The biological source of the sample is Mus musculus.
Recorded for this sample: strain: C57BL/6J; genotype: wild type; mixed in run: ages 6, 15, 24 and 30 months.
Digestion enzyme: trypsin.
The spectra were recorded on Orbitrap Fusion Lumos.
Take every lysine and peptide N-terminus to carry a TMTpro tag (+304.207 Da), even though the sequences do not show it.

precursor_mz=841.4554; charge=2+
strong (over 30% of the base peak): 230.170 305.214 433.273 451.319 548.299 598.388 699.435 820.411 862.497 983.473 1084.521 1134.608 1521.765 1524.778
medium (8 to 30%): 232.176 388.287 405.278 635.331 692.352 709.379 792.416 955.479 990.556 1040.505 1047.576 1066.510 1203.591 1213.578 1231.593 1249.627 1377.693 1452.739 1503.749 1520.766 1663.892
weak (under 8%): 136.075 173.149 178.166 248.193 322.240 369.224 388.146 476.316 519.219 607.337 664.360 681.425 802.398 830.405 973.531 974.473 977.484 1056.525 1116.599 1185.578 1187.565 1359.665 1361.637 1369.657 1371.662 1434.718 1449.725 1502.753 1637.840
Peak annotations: 548.299 (b2+); 820.411 (b5+); 451.319 (y1+); 699.435 (y3+); 983.473 (b6+); 598.388 (y2+); 433.273 (b1+); 862.497 (y4+); 305.214 (whole tag); 1084.521 (b7+); 1134.608 (y7+); 1249.627 (y8+); 635.331 (b3+); 792.416 (a5+); 1231.593 (b8+); 955.479 (a6+); 1066.510 (b7-H2O+); 692.352 (b4+); 1047.576 (y6+); 405.278 (a1+); 1213.578 (b8-H2O+); 1203.591 (a8+); 990.556 (y5+); 1056.525 (a7+); 607.337 (a3+); 973.531 (y5-NH3+); 136.075 (Y immonium); 388.146 (int. DSGQ); 681.425 (y3-H2O+); 802.398 (b5-H2O+); 664.360 (a4+); 1116.599 (y7-H2O+)
Peptide: QDSGQYTFK (confidence 0.99)
Molecular formula: C63[13C]14H118N14[15N]4O23; Monoisotopic mass: 1680.8968 Da; Mass error: -0.3 ppm; Intensity explained: 72%; Protein: Titin (Ttn, A2ASS6); Position in protein: 6094-6102; Protein's organism: Mus musculus; Observed mass: 1680.896 Da